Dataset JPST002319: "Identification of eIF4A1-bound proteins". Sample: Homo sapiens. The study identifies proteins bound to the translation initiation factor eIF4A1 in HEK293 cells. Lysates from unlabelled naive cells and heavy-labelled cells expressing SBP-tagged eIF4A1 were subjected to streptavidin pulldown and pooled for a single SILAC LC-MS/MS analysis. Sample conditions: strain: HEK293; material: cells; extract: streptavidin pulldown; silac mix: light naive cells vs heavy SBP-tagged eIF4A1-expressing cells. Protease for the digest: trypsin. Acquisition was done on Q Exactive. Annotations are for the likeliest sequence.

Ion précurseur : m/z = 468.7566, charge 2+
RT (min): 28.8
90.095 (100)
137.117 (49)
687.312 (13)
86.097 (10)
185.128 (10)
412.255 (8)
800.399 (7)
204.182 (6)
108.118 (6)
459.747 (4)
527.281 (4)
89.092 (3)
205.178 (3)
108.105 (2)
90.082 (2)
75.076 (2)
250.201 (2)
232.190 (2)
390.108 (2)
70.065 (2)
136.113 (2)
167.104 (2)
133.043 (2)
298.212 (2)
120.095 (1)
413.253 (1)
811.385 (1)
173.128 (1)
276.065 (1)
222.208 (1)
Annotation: y1 +R[Label:13C(6)15N(4)] at 185.128, y2 +L at 298.212, y3 +N at 412.255, y4 +D at 527.281, y5 +C[Carbamidomethyl] at 687.312, y6 +L at 800.399, b2 +K[Label:13C(6)15N(2)]L at 250.201, b2-H2O at 232.190, a2 at 222.208, prec-H2O^2 at 459.747, int(C[Carbamidomethyl]DN) at 390.108, immonium L/I at 86.097, immonium C(cam) at 133.043
Best candidate: K[Label:13C(6)15N(2)]LC[Carbamidomethyl]DNLR[Label:13C(6)15N(4)]
Probability: 0.99
Modified residues: a heavy SILAC label on K1, carbamidomethylation on C3 and a heavy SILAC label on R7
Explained intensity: 26%
Bonds covered: 6 of 6
From protein: Eukaryotic translation initiation factor 3 subunit A (EIF3A, Q14152)
Residues: 196-202
Taxon: Homo sapiens
Precursor neutral mass: 935.499 Da